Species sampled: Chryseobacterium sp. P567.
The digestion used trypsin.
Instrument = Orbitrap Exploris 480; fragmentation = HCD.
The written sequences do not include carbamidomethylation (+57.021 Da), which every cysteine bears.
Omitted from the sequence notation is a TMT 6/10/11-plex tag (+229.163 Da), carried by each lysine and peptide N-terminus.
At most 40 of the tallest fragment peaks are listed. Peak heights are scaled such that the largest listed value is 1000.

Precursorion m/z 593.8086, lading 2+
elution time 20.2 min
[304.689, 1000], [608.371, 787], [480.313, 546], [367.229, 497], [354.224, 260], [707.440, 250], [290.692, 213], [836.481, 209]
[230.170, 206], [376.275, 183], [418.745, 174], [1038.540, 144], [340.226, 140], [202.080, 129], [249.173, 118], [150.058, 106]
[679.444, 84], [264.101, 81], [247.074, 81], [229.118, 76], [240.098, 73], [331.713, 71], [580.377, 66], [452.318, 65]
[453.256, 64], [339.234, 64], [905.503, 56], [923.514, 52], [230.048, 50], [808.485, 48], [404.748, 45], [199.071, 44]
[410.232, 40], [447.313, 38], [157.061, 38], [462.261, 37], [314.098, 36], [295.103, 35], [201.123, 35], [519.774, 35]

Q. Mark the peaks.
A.
y1	150.058
internal VE-CO	201.123
internal SN	202.080
internal VE	229.118
cleaved tag	230.170
y2-NH3	247.074
y2	264.101
a1	339.234
b4++	354.224
b1	367.229
b5-NH3++	410.232
b5++	418.745
a2	452.318
b6-H2O++	453.256
b6++	462.261
b2	480.313
a3	580.377
b3	608.371
a4	679.444
b4	707.440
a5	808.485
b5	836.481
b6-H2O	905.503
b6	923.514

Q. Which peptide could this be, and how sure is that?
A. HIQVESNM
Confidence in the match: secure, 99%

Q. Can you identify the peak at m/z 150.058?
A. Peak at m/z 150.058, assigned y1: the last residue (M), charge 1+.

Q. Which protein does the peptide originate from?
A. 4Fe-4S dicluster domain-containing protein (EU348_18225, A0A411DRM4, Chryseobacterium indologenes), residues 277 to 284 (shared; other genes: 3).

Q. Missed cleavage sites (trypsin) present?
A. None.

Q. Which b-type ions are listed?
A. b1, b2, b3, b4, b5 and b6.